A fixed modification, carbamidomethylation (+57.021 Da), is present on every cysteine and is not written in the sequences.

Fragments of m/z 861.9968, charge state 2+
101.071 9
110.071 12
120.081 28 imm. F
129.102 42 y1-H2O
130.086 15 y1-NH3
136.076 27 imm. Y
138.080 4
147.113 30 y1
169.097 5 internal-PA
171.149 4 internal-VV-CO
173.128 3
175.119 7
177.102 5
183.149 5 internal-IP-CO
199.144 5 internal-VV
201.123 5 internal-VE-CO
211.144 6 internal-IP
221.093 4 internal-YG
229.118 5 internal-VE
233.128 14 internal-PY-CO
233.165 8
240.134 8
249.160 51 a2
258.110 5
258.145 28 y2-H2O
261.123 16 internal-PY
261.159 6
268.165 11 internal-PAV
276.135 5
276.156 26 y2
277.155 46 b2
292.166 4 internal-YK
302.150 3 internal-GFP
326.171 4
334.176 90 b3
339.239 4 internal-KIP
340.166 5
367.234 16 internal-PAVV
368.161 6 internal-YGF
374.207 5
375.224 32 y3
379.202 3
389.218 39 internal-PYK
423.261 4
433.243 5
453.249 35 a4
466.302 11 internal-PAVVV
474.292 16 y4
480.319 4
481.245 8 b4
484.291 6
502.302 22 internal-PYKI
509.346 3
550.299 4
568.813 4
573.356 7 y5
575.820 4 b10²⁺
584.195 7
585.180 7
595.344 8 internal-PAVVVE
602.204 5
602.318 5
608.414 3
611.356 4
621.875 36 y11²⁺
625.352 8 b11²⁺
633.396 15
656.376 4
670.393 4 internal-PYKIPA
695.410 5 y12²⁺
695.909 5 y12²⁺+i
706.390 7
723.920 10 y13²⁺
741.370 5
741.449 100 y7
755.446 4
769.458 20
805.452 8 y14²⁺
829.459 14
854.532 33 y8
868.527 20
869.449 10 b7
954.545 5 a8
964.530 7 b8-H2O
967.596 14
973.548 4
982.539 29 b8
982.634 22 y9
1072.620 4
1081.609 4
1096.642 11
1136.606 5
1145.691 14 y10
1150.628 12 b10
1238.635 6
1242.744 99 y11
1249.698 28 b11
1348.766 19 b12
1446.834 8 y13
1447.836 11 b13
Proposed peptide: LYGFPYKIPAVVVEK
Confidence: secure, 99%
Matched intensity: 80% | Bonds covered: 13 of 14 | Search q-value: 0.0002 | Source protein: Cytoplasmic dynein 1 light intermediate chain 1 (DYNC1LI1, Q9Y6G9) | Organism: Homo sapiens | Neutral mass: 1721.979 Da | Order taken from the database: P9-A10

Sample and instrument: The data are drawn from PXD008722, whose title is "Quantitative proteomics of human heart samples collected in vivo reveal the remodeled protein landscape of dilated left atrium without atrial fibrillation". The biological source of the sample is Homo sapiens. Sample details: material: right atrium biopsy; clinical group: mitral valve regurgitation; fraction: 6. Proteins were digested with trypsin. Mass spectrometer Q Exactive, fragmentation HCD.